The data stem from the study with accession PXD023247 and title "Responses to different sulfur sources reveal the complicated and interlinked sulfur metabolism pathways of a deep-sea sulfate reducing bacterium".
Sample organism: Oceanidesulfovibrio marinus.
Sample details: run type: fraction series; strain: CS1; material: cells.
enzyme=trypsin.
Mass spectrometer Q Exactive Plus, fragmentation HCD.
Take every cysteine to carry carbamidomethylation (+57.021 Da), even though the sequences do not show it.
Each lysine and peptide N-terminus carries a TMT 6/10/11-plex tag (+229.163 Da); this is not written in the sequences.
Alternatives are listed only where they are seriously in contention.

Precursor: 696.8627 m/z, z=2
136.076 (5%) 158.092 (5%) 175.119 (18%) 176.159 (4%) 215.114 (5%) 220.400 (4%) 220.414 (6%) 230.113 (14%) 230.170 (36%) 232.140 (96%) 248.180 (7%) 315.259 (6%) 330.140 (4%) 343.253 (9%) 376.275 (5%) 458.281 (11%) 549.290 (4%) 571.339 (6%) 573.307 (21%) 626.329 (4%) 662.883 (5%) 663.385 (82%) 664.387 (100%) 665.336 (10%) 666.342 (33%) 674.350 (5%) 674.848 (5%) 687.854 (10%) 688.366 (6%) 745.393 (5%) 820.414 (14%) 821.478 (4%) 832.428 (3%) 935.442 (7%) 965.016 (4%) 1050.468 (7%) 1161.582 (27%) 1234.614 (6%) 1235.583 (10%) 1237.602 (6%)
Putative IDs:
1. IDDTASTLDGR	almost certain
Elemental formula: C54[13C]4H98N15[15N]O23; Error: +0.9 ppm; Bonds covered: 8 of 10
Fragment assignments:
158.092: y1-NH3
175.119: y1
215.114: y2-NH3
230.170: intact tag
232.140: y2
315.259: a1
330.140: y3-NH3
343.253: b1
458.281: b2
573.307: b3
674.350: b4
687.854: parent-H2O++
745.393: b5
820.414: y8
832.428: b6
935.442: y9
1050.468: y10
1161.582: b9